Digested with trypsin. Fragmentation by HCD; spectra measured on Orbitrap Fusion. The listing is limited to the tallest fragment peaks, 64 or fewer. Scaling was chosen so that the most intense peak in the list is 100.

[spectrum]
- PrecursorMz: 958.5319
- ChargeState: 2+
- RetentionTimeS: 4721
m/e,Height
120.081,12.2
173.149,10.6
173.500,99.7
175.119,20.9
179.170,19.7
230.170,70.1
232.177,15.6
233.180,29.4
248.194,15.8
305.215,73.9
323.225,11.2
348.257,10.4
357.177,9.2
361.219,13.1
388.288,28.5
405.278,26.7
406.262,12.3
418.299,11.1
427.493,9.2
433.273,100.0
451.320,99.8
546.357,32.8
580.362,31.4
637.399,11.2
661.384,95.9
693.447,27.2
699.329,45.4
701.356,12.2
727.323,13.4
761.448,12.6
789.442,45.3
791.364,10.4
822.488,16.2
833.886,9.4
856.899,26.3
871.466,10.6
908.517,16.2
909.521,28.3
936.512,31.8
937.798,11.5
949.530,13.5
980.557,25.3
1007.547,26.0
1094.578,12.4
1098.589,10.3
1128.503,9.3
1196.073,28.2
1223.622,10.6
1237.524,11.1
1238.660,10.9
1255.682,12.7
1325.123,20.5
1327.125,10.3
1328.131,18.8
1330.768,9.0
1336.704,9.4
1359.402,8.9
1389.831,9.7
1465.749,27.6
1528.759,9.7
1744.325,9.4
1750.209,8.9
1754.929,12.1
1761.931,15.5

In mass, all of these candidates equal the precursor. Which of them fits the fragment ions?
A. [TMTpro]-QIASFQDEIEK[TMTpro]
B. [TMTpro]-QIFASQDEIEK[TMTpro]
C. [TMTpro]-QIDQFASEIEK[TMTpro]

Option: C; peptide: [TMTpro]-QIDQFASEIEK[TMTpro]. A count of matched b and y ions gives 10 for A, 10 for B and 17 for C.

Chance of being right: 99%
Marked peaks:
y_1: 451.32
y_2: 580.36
y_3: 693.45
y_4: 822.49
y_5: 909.52
y_6: 980.56
y_8: 1255.68
b_1: 433.27
b_2: 546.36
b_3: 661.38
b_4: 789.44
b_5: 936.51
b_6: 1007.55
b_7: 1094.58
b_8: 1223.62
b_9: 1336.70
b_10: 1465.75
y_8-17: 1238.66
a_1: 405.28
a_4: 761.45
a_5: 908.52
parent-18^2: 949.53
internal IDQ: 357.18
imm(F): 120.08
tag ion: 305.22